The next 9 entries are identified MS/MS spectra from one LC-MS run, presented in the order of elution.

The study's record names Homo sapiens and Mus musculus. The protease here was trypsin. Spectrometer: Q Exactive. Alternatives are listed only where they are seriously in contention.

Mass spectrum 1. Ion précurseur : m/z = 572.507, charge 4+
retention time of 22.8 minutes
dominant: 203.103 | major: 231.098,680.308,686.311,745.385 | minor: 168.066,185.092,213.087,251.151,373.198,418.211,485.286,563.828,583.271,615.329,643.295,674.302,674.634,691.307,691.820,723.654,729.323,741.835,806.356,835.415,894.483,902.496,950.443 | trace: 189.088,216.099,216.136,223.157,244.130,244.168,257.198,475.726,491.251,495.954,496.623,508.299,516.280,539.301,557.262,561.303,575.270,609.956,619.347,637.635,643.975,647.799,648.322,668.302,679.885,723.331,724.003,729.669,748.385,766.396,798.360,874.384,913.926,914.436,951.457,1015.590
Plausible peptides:
1. TEETSKETSESQDSEKENTK (prob. 99%)
Modifications: none | Molecular formula: C89H147N25O45
Ions assigned: a2 = 203.103 | b2 = 231.098 | y18^3 = 686.311 | y10^2 = 583.271 | y8 = 950.443 | y13^2 = 741.835 | b2-18 = 213.087 | y12^2 = 691.307 | y17^3 = 643.295 | y14^2 = 806.356 | y7^2 = 418.211 | y7 = 835.415 | y19^3 = 729.323 | int(SK) = 216.136 | y16^2 iso1 = 914.436 | y5 = 619.347 | y4 = 491.251 | y8^2 = 475.726 | int(TS) = 189.088 | y16^2 = 913.926 | int(SQ) = 216.099 | y6 = 748.385 | y11^2 = 647.799

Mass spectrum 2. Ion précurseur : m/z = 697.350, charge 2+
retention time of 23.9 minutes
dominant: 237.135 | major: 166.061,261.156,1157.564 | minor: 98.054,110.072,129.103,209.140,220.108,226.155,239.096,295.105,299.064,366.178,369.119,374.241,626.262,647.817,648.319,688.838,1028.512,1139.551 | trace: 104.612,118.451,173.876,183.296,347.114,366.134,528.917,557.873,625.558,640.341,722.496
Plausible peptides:
1. VHEMEKEHLNK (prob. 99%)
Modifications: none | Molecular formula: C59H96N18O19S
Ions assigned: b2 = 237.135 | y9 = 1157.564 | y2 = 261.156 | b3 = 366.178 | imm(H) = 110.072 | a2 = 209.140 | y8 = 1028.512 | y1-18 = 129.103 | y10^2 iso1 = 648.319 | b5 = 626.262 | y10^2 = 647.817 | prec-17^2 = 688.838 | y9-18 = 1139.551 | y3 = 374.241 | y5 = 640.341

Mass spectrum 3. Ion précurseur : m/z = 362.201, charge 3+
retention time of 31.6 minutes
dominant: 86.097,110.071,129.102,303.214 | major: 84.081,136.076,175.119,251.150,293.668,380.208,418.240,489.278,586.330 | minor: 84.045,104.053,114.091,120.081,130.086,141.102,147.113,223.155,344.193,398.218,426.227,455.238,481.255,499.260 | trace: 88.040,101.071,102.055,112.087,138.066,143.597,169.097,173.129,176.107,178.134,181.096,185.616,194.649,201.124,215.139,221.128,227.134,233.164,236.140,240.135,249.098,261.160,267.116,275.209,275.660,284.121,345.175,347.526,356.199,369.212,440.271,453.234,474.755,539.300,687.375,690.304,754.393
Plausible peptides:
1. HLFTPADKR (prob. 99%)
Modifications: none | Molecular formula: C49H77N15O13
Ions assigned: y2 = 303.214 | imm(H) = 110.071 | imm(L/I) = 86.097 | imm(K-17) = 84.081 | b2 = 251.150 | y5^2 = 293.668 | y5 = 586.330 | y1 = 175.119 | b3-18 = 380.208 | y3 = 418.240 | y4 = 489.278 | a2 = 223.155 | b3 = 398.218 | b4-18 = 481.255 | imm(F) = 120.081 | int(PA-28) = 141.102 | y6^2 = 344.193 | int(PA) = 169.097 | int(LF-28) = 233.164 | int(LF) = 261.160 | y2-17^2 = 143.597 | imm(D) = 88.040 | int(PAD) = 284.121 | imm(R-17) = 112.087 | y4-18^2 = 236.140 | y6 = 687.375 | prec-18^3 = 356.199

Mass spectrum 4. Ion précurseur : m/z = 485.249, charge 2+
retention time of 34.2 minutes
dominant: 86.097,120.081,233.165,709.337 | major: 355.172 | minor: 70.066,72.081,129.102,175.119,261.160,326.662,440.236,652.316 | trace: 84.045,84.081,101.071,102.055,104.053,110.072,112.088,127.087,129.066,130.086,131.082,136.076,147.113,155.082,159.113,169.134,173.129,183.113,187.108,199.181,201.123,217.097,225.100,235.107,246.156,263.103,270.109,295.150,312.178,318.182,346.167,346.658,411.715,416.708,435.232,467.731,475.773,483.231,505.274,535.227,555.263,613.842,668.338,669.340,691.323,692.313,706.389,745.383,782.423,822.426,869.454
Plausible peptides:
1. FIGPDQHR (prob. 99%)
Modifications: none | Molecular formula: C43H64N14O12
Ions assigned: a2 = 233.165 | y6 = 709.337 | imm(L/I) = 86.097 | imm(F) = 120.081 | y6^2 = 355.172 | y1 = 175.119 | y5^2 = 326.662 | y3 = 440.236 | y5 = 652.316 | b2 = 261.160 | imm(P) = 70.066 | y7^2 = 411.715 | y4 = 555.263 | imm(H) = 110.072 | int(GP-28) = 127.087 | y6-17 = 692.313 | y2 = 312.178 | imm(Q-17) = 84.045 | y6-17^2 = 346.658 | y7 = 822.426 | int(GP) = 155.082 | int(GPD) = 270.109 | imm(Q) = 101.071 | b3 = 318.182 | y6-18^2 = 346.167 | imm(R-17) = 112.088 | y6-18 = 691.323 | y2-17 = 295.150

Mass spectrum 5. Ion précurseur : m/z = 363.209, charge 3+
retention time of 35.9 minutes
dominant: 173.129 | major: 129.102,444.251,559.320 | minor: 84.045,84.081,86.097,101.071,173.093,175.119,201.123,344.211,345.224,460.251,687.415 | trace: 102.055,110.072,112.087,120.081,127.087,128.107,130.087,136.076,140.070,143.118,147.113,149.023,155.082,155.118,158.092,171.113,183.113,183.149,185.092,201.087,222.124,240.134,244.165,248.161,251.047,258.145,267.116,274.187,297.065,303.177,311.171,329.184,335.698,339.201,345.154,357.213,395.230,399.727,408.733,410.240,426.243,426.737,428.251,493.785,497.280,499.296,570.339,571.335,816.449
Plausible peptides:
1. TVAEKVDAVR (prob. 99%)
Modifications: none | Molecular formula: C46H82N14O16
Ions assigned: a2 = 173.129 | y5 = 559.320 | y8^2 = 444.251 | y4 = 460.251 | y6^2 = 344.211 | imm(K-17) = 84.081 | y6 = 687.415 | int(AE-28) = 173.093 | b2 = 201.123 | y3 = 345.224 | imm(E-18) = 84.045 | y1 = 175.119 | int(EK-18) = 240.134 | y7-18^2 = 399.727 | int(AE) = 201.087 | imm(E) = 102.055 | y6-17^2 = 335.698 | int(VAEK) = 428.251 | y9^2 = 493.785 | y7^2 = 408.733 | a3 = 244.165 | y1-17 = 158.092 | int(VA) = 171.113 | int(VA-28) = 143.118 | y2 = 274.187 | b2-18 = 183.113 | y7 = 816.449 | int(AEK) = 329.184 | imm(R-17) = 112.087 | int(EKV-18) = 339.201 | int(EK) = 258.145 | int(EKV) = 357.213 | int(AEK-18) = 311.171

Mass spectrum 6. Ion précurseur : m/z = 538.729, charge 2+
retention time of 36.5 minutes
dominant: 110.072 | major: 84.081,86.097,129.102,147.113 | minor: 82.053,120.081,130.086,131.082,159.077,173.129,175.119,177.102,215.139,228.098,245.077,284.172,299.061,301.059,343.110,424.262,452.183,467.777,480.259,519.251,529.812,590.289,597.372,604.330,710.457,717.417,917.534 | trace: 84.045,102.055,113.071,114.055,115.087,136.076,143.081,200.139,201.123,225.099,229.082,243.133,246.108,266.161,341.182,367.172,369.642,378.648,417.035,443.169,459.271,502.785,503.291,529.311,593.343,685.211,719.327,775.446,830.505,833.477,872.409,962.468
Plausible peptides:
1. (+42.01)-ADEEAGGTER (prob. 90%)
Modifications: acetylation on the N-terminus | Molecular formula: C41H65N13O21
Ions assigned: y1 = 175.119 | y6 = 590.289 | y5 = 519.251 | imm(E) = 102.055 | b2 = 229.082 | b1 = 114.055 | imm(E-18) = 84.045 | y7 = 719.327
Likely co-fragmented peptide: AASHLLSIHK [z=2] - b2 = 143.081 | y1 = 147.113 | y2 = 284.172 | b4 = 367.172 | b5 = 480.259 | b6 = 593.343 | y5 = 597.372 | y6 = 710.457

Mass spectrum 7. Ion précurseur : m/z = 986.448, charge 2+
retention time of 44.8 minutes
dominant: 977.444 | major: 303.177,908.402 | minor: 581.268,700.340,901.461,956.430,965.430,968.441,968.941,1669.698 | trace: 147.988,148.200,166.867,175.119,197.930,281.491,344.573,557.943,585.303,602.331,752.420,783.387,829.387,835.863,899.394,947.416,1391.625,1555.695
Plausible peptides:
1. SGGQVRDEYRQDYDAGR (prob. 90%)
Modifications: none | Molecular formula: C80H122N28O31
Ions assigned: prec-18^2 = 977.444 | y3 = 303.177 | b7 = 700.340 | y5 = 581.268 | b14 = 1669.698 | b16^2 = 899.394 | y1 = 175.119 | b12 = 1391.625 | b8 = 829.387 | b6 = 585.303

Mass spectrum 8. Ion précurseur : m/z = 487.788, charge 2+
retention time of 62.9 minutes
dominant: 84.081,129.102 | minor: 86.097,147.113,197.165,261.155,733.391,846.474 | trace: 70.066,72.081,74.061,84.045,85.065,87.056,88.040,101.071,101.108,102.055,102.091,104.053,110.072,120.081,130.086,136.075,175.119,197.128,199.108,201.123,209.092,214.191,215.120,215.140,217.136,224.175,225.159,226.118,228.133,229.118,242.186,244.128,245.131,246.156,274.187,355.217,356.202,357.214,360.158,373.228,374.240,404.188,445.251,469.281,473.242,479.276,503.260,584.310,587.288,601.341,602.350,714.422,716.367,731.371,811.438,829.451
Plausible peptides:
1. KLMLDLNK (prob. 99%)
Modifications: none | Molecular formula: C43H79N11O12S
Ions assigned: y1-18 = 129.102 | imm(K-17) = 84.081 | imm(L/I) = 86.097 | y6 = 733.391 | y1 = 147.113 | y7 = 846.474 | y2 = 261.155 | y3 = 374.240 | prec-17^2 = 479.276 | a1 = 101.108 | y1-17 = 130.086 | y5 = 602.350 | int(MLD) = 360.158 | b5 = 601.341 | int(LMLD) = 473.242 | imm(N) = 87.056 | b2-17 = 225.159 | b2 = 242.186 | y2-17 = 244.128 | imm(M) = 104.053 | b2-18 = 224.175 | y7-17 = 829.451 | b3 = 373.228 | y6-17 = 716.367 | b6 = 714.422 | a2 = 214.191 | b3-18 = 355.217 | b7-17 = 811.438 | b5-17 = 584.310 | imm(D) = 88.040 | y3-17 = 357.214 | b3-17 = 356.202 | b4-17 = 469.281

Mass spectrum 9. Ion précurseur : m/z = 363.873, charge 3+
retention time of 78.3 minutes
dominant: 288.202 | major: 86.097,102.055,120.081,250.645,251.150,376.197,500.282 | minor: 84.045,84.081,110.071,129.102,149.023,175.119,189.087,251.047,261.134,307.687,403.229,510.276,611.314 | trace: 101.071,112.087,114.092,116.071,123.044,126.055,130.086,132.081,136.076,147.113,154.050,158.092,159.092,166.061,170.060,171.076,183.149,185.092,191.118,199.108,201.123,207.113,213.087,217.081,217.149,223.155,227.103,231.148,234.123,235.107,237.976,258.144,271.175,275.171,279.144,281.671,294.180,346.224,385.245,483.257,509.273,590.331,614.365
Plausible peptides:
1. IHIPEPDLR (prob. 99%)
Modifications: none | Molecular formula: C49H80N14O14
Ions assigned: y2 = 288.202 | b2 = 251.150 | imm(L/I) = 86.097 | imm(E) = 102.055 | y4 = 500.282 | y4^2 = 250.645 | y3 = 403.229 | imm(E-18) = 84.045 | y1 = 175.119 | imm(H) = 110.071 | y5-18 = 611.314 | int(PE) = 227.103 | a2 = 223.155 | y2-17 = 271.175 | int(PD) = 213.087 | y1-17 = 158.092 | b4^2 = 231.148 | b3-18 = 346.224 | int(PE-28) = 199.108 | int(PD-28) = 185.092 | imm(R-17) = 112.087 | y4-17 = 483.257 | b5 = 590.331